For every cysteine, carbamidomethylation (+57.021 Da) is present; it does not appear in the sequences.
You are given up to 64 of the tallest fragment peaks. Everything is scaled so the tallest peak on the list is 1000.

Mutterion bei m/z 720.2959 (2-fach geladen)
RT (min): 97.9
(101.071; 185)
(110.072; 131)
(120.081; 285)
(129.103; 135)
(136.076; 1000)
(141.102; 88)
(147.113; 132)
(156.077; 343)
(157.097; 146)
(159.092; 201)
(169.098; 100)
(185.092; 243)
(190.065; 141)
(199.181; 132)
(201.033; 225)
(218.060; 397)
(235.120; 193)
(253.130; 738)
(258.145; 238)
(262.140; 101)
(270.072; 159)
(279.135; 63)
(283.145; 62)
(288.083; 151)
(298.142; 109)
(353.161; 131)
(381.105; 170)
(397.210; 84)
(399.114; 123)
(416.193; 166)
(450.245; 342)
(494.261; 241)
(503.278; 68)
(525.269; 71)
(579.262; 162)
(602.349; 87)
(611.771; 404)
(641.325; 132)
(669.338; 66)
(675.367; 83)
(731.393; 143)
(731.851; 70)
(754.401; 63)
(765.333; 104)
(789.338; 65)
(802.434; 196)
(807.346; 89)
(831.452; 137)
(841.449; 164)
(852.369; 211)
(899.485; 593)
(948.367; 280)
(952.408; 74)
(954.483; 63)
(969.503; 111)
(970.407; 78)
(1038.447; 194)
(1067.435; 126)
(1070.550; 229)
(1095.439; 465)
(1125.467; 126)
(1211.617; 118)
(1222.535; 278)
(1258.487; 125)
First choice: GCPSWSWYYPH (0.99)
Modifications: only the fixed ones
Bonds covered: 8 of 10
Order not shown by the fragments: G1-C2, P3-S4
Fragment matches: 110.072 is immonium H, 136.076 is immonium Y, 156.077 is y1, 159.092 is immonium W, 190.065 is a2, 218.060 is b2, 235.120 is y2-H2O, 253.130 is y2, 416.193 is y3, 579.262 is y4, 611.771 is y9++, 765.333 is y5, 807.346 is int. PSWSWY, 852.369 is y6, 1038.447 is y7, 1222.535 is y9

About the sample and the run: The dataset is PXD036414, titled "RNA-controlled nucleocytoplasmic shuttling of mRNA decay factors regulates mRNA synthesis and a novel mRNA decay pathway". The sample under study is from Saccharomyces cerevisiae. Recorded for this sample: treatment: anti-FLAG pull-down (bait Xrn1-FLAG); extract: SDS-PAGE in-gel tryptic digest. Enzyme: trypsin. Instrument: Q Exactive; fragmentation: HCD.